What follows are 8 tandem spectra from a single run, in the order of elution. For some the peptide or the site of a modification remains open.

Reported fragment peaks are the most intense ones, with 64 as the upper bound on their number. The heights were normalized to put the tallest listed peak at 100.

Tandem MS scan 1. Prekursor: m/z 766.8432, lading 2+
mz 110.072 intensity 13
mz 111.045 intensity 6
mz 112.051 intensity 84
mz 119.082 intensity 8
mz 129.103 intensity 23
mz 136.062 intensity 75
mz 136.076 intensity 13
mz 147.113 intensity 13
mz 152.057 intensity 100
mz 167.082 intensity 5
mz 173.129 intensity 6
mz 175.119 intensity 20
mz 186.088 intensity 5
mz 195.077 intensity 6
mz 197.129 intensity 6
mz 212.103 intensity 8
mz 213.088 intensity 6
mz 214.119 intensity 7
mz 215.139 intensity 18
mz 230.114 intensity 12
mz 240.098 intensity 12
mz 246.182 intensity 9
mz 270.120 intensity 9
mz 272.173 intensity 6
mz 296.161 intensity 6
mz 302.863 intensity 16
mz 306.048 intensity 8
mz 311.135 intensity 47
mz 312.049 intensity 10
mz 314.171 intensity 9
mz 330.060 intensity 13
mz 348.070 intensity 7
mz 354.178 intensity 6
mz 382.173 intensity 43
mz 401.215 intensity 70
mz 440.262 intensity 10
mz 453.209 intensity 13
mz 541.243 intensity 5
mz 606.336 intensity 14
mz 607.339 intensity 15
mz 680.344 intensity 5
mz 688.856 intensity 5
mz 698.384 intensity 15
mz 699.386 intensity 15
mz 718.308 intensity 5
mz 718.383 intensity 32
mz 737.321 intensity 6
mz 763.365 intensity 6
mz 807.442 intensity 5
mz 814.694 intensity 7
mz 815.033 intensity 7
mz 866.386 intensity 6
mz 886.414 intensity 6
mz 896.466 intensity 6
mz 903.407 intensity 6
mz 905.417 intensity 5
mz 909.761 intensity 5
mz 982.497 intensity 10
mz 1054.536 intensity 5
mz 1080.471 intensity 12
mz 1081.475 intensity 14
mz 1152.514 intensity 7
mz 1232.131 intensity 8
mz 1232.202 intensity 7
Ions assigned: y1 = 175.119, a2 = 212.103, internal-AAA = 214.119, internal-AAS = 230.114, b2 = 240.098, b3 = 311.135, a4 = 354.178, b4 = 382.173, y3 = 401.215, b5 = 453.209, y6 = 698.384, b8-H3PO4 = 737.321, y9-H3PO4 = 982.497, y9 = 1080.471, y9 isotope = 1081.475
What it could be:
  [-17.0265]-QQAAASQS[+79.9663]PSLPER [70%]
  [-17.0265]-QQAAAS[+79.9663]QSPSLPER [25%]

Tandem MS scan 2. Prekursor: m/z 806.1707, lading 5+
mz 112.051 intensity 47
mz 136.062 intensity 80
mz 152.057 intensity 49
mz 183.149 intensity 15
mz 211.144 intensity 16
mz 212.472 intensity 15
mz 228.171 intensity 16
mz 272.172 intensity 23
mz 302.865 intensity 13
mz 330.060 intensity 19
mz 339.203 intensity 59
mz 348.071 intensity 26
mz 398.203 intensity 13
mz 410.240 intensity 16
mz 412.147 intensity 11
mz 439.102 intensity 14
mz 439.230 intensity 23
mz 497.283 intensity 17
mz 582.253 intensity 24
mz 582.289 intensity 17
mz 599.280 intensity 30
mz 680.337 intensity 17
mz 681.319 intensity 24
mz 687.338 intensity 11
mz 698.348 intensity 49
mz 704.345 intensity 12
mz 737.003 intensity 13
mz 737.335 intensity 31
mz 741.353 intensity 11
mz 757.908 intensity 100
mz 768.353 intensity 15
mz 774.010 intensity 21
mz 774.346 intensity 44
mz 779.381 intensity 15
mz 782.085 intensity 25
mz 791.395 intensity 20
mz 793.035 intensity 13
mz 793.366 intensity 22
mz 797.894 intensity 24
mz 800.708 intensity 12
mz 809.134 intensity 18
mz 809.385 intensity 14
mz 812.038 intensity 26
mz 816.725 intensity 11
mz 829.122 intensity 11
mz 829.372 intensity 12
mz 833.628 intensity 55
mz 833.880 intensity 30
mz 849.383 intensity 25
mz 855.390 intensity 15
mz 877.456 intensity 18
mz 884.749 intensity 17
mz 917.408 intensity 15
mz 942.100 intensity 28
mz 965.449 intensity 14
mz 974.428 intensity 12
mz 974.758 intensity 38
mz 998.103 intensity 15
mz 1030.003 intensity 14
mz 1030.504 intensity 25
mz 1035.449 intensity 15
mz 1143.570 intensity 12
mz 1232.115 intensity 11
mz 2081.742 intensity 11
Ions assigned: y2 = 272.172, b4-NH3 = 412.147, y5 = 497.283, b6-NH3 = 582.253, b6 = 599.280, b7-H2O = 680.337, b7-NH3 = 681.319, b7 = 698.348
What it could be:
  QENGAVVPLQAGDGEEGPAPEPHS[+79.9663]PPSKKS[+79.9663]PPANGAPPR [45%]
  QENGAVVPLQAGDGEEGPAPEPHSPPS[+79.9663]KKS[+79.9663]PPANGAPPR [5%]
  QENGAVVPLQAGDGEEGPAPEPHS[+79.9663]PPS[+79.9663]KKSPPANGAPPR [5%]
  something unlisted [45%]

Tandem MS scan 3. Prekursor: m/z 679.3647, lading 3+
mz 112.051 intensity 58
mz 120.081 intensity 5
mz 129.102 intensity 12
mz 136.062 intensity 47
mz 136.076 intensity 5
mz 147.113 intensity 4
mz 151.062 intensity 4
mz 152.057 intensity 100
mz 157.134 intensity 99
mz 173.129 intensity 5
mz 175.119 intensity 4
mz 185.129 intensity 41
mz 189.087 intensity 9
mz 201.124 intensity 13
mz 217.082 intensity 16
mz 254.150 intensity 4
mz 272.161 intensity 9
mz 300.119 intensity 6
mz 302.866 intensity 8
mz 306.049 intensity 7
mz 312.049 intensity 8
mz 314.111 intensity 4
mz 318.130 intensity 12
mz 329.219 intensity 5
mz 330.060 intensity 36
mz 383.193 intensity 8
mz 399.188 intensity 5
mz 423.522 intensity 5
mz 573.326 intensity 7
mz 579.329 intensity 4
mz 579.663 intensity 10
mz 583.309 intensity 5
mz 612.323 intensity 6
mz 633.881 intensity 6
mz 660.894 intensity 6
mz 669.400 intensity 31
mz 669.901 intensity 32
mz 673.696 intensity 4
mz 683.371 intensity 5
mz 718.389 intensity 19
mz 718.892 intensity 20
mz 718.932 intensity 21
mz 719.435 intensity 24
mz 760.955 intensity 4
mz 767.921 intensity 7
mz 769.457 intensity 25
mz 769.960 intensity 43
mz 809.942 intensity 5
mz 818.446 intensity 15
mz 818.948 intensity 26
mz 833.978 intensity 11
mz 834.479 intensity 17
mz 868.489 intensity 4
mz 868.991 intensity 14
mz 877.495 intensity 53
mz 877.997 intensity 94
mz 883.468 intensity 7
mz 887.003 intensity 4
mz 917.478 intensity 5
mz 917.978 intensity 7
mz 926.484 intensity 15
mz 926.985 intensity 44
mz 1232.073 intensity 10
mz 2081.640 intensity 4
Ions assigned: y1-H2O = 129.102, y1 = 147.113, a2 = 157.134, b2 = 185.129, b3-H2O = 254.150, b3 = 272.161, internal-SET-H2O = 300.119, y2 = 314.111, internal-SET = 318.130, y3-H3PO4 = 329.219, b4-H2O = 383.193, b6-H2O = 583.309, y11-H3PO4++ = 633.881, y12-H3PO4++ = 669.400, y12-H3PO4++ isotope = 669.901, precursor-NH3+++ = 673.696, y12++ = 718.389, y12++ isotope = 718.892, y13-H3PO4++ = 718.932, y13-H3PO4++ isotope = 719.435, y13++ = 767.921, y14-H3PO4++ = 769.457, y14-H3PO4++ isotope = 769.960, y14++ = 818.446, y14++ isotope = 818.948, y15-H3PO4++ = 833.978, y15-H3PO4++ isotope = 834.479, y16-H3PO4++ = 877.495, y16-H3PO4++ isotope = 877.997, y16-H2O++ = 917.478, y16-NH3++ = 917.978, y16++ = 926.484
What it could be:
  ALSETVAEQSVRPLKLS[+79.9663]K [98%]
Precursor error: +0.4 ppm
Matched intensity: 59%

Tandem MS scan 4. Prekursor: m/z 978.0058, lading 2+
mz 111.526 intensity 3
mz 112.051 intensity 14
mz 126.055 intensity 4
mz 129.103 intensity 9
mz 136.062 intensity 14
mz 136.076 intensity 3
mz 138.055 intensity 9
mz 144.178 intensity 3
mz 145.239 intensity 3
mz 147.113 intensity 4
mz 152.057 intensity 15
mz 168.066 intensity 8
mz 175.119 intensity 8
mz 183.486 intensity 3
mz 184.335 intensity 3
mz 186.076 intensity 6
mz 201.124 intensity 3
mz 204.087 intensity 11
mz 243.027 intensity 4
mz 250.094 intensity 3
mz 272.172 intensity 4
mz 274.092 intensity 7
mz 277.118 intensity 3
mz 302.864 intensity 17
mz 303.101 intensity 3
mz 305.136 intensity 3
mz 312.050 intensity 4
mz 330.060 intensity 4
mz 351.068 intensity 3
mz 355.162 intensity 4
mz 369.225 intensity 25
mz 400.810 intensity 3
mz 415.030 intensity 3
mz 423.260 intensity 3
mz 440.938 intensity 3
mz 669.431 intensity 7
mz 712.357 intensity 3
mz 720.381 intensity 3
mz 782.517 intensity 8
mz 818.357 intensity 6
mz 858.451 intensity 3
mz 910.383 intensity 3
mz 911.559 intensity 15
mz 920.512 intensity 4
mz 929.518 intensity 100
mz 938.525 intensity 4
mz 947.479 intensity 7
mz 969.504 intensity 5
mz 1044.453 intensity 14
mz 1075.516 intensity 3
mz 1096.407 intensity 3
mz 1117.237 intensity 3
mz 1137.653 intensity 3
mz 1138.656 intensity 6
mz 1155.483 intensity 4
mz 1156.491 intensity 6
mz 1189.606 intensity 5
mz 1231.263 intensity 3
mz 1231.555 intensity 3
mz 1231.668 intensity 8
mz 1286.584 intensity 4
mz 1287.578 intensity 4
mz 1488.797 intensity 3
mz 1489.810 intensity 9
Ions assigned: y1 = 175.119, y2 = 272.172, y3 = 369.225, b6 = 669.431, y7-H3PO4 = 720.381, b7 = 782.517, y7 = 818.357, b8 = 911.559, y9 = 1044.453, y10-H3PO4 = 1075.516, b10 = 1137.653, y10-H2O = 1155.483, y11 = 1286.584, y11 isotope = 1287.578, b14-H3PO4 = 1488.797
What it could be:
  KLSLQVIEPEPGQS[+79.9663]PPR [90%]
Precursor error: +2.3 ppm
Matched intensity: 24%

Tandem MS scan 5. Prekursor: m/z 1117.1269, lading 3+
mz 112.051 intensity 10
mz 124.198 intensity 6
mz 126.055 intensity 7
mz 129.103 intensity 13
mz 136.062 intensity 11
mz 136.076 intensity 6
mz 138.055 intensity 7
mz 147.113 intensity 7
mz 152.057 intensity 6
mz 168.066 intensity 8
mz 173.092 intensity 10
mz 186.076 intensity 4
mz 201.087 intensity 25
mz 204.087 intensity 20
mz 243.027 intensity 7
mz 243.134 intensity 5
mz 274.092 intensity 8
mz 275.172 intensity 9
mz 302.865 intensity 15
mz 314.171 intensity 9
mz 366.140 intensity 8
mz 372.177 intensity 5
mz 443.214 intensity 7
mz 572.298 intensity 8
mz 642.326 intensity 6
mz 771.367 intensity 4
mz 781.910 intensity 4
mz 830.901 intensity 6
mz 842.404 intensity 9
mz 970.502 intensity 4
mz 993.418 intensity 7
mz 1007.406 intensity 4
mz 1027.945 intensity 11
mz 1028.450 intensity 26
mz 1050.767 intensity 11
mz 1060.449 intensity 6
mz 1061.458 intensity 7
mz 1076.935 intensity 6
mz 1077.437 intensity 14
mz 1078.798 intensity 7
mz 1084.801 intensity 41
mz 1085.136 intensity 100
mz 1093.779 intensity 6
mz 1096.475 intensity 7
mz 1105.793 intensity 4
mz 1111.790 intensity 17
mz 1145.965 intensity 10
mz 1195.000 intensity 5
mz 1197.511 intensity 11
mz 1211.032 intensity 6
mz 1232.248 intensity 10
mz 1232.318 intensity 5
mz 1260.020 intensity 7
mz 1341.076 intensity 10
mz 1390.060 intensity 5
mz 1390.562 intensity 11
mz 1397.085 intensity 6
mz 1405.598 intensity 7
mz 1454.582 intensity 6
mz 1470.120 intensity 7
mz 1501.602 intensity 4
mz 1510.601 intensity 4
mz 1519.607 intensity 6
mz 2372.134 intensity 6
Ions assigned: y1-H2O = 129.103, Imm-Y = 136.076, y1 = 147.113, a2 = 173.092, b2 = 201.087, y2 = 275.172, b3 = 314.171, internal-ELE = 372.177, b4 = 443.214, y5 = 642.326, y6 = 771.367, y7 = 842.404, y8 = 970.502, y18-H3PO4++ = 1027.945, y18-H3PO4++ isotope = 1028.450, b9 = 1060.449, b9 isotope = 1061.458, y18++ = 1076.935, y18++ isotope = 1077.437, y19-H3PO4++ = 1096.475, y20++ = 1195.000, b10 = 1197.511
What it could be:
  AELEEMEEVHPS[+79.9663]DEEEEDATKAEGFYQK [60%]
  AELEEMEEVHPSDEEEEDAT[+79.9663]KAEGFYQK [30%]

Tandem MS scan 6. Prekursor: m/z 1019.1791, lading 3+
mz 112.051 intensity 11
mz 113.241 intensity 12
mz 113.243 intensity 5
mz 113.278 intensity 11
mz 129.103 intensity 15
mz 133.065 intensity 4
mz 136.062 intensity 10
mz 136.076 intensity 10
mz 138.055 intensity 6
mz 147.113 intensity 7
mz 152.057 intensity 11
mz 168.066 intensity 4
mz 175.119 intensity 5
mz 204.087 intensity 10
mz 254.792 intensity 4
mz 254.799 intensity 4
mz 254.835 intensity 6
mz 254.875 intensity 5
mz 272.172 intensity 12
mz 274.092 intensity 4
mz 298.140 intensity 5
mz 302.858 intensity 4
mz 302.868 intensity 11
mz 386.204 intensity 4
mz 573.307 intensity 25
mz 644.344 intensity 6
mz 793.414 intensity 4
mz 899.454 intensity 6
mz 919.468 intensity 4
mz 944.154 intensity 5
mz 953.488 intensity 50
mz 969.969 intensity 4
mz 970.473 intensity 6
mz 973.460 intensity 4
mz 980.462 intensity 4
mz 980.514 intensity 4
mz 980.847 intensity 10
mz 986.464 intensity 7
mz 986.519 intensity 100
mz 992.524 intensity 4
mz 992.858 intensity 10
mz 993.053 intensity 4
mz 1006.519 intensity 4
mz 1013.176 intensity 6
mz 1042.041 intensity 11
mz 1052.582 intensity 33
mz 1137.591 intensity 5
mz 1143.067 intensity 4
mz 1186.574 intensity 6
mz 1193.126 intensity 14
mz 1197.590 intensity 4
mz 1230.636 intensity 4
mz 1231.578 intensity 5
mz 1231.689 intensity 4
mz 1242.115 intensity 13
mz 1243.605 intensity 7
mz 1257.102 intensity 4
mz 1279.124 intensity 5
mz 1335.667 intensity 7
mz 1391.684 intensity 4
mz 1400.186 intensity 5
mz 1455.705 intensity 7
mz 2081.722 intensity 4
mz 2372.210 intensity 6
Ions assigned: y1-H2O = 129.103, y1 = 147.113, b3 = 386.204, y5 = 573.307, y6 = 644.344, y14++ = 793.414, y16++ = 899.454, b18-H3PO4++ = 953.488, b9 = 973.460, precursor-H3PO4+++ = 986.519, y19-H3PO4++ = 993.053, y18++ = 1006.519, precursor-H2O+++ = 1013.176, y19++ = 1042.041, y10 = 1052.582, y22-H3PO4++ = 1137.591, y21++ = 1143.067, y22++ = 1186.574, b23-H3PO4++ = 1193.126, b22-H2O++ = 1197.590, b23++ = 1242.115, y23++ = 1243.605, y24++ = 1279.124, y25++ = 1335.667, y26-NH3++ = 1391.684, y26++ = 1400.186, y27-NH3++ = 1455.705
What it could be:
  KQELANSSDATLPDRPLS[+79.9663]PPLTAPPTMK [99%]
Precursor error: +1.9 ppm
Matched intensity: 60%

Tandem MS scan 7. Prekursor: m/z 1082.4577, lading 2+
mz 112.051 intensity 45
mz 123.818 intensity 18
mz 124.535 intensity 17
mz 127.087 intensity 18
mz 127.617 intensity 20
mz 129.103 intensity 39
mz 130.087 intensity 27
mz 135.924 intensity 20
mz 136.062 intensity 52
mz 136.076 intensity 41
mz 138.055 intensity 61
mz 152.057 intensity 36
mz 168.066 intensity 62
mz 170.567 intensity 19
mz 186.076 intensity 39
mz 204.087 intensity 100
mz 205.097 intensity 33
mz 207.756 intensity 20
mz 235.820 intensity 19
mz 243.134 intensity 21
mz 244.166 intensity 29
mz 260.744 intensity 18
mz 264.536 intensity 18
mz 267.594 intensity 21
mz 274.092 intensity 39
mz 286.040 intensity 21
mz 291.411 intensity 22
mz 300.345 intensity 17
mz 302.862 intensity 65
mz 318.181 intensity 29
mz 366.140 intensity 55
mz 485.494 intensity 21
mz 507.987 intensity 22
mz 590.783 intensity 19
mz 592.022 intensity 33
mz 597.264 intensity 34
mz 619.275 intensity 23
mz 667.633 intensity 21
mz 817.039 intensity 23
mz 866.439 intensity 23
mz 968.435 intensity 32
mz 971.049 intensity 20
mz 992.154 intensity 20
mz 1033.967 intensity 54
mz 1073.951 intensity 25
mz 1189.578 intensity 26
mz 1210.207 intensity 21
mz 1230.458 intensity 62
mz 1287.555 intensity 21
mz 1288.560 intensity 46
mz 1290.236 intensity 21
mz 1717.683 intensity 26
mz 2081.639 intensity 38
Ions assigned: y1-H2O = 129.103, y1-NH3 = 130.087, b2 = 205.097, y2 = 244.166, b3 = 318.181, y5 = 597.264, b6 = 619.275, y8 = 968.435, precursor-NH3++ = 1073.951, y11-H3PO4 = 1189.578, y11 = 1287.555, y15 = 1717.683
What it could be:
  FGLEGDEESTMLEESVS[+79.9663]PK [70%]
  FGLEGDEESTMLEES[+79.9663]VSPK [20%]

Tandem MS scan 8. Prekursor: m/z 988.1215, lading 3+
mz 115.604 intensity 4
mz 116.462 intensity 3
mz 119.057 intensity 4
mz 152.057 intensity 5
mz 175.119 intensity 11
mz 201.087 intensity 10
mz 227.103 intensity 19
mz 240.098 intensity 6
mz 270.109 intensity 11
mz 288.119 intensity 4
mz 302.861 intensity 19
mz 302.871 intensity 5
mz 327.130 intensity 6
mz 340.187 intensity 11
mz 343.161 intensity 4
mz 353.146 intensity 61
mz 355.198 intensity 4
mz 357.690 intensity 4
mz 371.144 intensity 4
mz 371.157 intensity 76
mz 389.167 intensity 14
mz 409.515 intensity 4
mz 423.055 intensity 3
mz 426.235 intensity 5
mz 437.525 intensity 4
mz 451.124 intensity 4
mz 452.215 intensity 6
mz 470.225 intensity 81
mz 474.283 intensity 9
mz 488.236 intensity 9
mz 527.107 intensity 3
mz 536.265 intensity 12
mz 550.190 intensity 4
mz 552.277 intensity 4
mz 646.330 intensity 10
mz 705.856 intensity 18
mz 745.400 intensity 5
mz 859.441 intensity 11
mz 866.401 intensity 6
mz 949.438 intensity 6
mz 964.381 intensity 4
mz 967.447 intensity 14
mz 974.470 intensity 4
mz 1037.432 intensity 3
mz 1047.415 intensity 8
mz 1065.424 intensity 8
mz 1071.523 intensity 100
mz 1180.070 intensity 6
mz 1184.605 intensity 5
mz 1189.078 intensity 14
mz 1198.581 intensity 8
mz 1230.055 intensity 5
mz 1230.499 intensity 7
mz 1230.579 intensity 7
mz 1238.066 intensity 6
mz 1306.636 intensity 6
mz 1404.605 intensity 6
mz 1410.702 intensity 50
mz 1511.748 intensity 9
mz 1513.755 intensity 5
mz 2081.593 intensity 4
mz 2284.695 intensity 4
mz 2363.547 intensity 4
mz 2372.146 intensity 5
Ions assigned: y1 = 175.119, b2 = 201.087, internal-PE = 227.103, b3-H2O = 270.109, b3 = 288.119, internal-PDN = 327.130, internal-PEI = 340.187, b4-H2O = 371.157, b4 = 389.167, b5-H2O = 470.225, y3 = 474.283, b5 = 488.236, y9++ = 536.265, y5 = 646.330, y12++ = 705.856, y6 = 745.400, y7 = 859.441, y8 = 974.470, y9 = 1071.523, y10 = 1184.605, y23-H3PO4++ = 1189.078, y23++ = 1238.066, y12 = 1410.702, y13 = 1511.748
What it could be:
  [+42.0106]-ASSTVPVS[+79.9663]AAGSANETPEIPDNVGDWLR [50%]
  [+42.0106]-ASSTVPVSAAGS[+79.9663]ANETPEIPDNVGDWLR [40%]
  [+42.0106]-ASSTVPVSAAGSANET[+79.9663]PEIPDNVGDWLR [5%]

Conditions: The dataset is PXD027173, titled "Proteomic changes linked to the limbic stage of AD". Taxon: Homo sapiens. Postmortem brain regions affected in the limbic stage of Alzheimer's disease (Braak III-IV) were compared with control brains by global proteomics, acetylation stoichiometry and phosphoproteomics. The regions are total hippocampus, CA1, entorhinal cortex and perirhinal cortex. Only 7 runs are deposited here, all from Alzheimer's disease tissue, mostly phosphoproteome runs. The sample: material: brain tissue, entorhinal cortex; clinical group: Alzheimer's disease (Braak stage III-IV); extract: Fe(III)-IMAC phosphopeptide enrichment. The peptides result from digestion with trypsin. The peptide ions were fragmented by HCD; the mass spectrometer was Q Exactive HF.